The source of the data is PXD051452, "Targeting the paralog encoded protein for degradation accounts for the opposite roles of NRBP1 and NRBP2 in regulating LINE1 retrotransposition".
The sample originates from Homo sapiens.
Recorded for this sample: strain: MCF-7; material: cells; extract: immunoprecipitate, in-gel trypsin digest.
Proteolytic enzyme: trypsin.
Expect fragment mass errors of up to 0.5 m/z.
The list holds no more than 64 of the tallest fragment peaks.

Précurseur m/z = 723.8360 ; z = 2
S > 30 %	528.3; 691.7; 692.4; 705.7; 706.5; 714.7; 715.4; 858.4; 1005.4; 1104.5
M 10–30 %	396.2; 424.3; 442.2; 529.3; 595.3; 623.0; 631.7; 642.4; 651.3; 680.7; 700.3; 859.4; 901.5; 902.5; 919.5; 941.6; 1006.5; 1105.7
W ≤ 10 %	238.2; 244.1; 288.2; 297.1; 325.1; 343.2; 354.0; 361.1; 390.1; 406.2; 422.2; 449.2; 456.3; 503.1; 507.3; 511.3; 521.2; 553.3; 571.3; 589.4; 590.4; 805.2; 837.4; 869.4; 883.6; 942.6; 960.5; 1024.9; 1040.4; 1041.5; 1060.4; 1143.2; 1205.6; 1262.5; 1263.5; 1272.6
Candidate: SPGTVM(+15.99)ESNPQQR - secure, 99%
Formula: C57H95N19O23S; Bonds covered: 8 of 12; Protein match: Microtubule-associated serine/threonine-protein kinase 4 (MAST4, O15021); Protein positions: 1909-1921; Protein's organism: Homo sapiens; Stretches of unproven order: S1-P2, E7-S8, P10-Q12
Peak labels: b4-H2O (325.1); b4 (343.2); b5-H2O (424.3); b5 (442.2); y8++ (503.1); y4-NH3 (511.3); y4 (528.3); y4 isotope (529.3); b6-H2O (571.3); y11-H2O++ (623.0); y11++ (631.7); y5 (642.4); b7-H2O (700.3); p-H2O++ (714.7); b8 (805.2); y7 (858.4); y7 isotope (859.4); b9-H2O (901.5); b9 (919.5); y8 (1005.4); y8 isotope (1006.5); y9 (1104.5); y9 isotope (1105.7); y10 (1205.6); y11 (1262.5); y11 isotope (1263.5); b12 (1272.6)